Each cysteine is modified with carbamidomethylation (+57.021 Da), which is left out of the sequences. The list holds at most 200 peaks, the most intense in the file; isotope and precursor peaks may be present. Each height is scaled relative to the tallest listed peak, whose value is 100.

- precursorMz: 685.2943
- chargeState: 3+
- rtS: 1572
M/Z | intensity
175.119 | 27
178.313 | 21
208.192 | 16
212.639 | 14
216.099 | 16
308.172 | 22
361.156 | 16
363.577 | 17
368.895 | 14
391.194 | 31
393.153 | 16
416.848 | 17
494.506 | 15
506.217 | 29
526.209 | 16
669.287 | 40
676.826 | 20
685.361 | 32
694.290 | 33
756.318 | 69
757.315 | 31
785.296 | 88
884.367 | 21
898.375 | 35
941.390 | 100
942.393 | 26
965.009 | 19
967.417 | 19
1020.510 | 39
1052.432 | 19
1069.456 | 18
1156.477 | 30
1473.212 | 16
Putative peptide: ATGHSGGGCISQGQSYDTDR
Probability correct: 0.99
Error: +2.7 ppm
Intensity explained: 67%
Bonds covered: 10 of 19
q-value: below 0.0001
Protein match: protein-ribulosamine 3-kinase (LOC113908062, A0A6J2AVY5)
Residues: 16-35
Order taken from the database: A1-C9, T18-D19
Identified fragments:
y1 175.119
int. SQ 216.099
int. CIS 361.156
y3 391.194
b9^2 393.153
y4 506.217
y5 669.287
y6 756.318
y6+i 757.315
b9 785.296
y7 884.367
b10 898.375
y8 941.390
y8+i 942.393
b11-H2O 967.417
y9-NH3 1052.432
y9 1069.456
y10 1156.477

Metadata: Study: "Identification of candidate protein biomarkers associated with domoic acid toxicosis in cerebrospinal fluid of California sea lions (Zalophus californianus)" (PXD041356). The sample under study is from Zalophus californianus. Sample details: material: cerebrospinal fluid; setting: stranded animals in rehabilitation, collected post-mortem. The peptides result from digestion with trypsin. Note that the instrument was Orbitrap Fusion Lumos.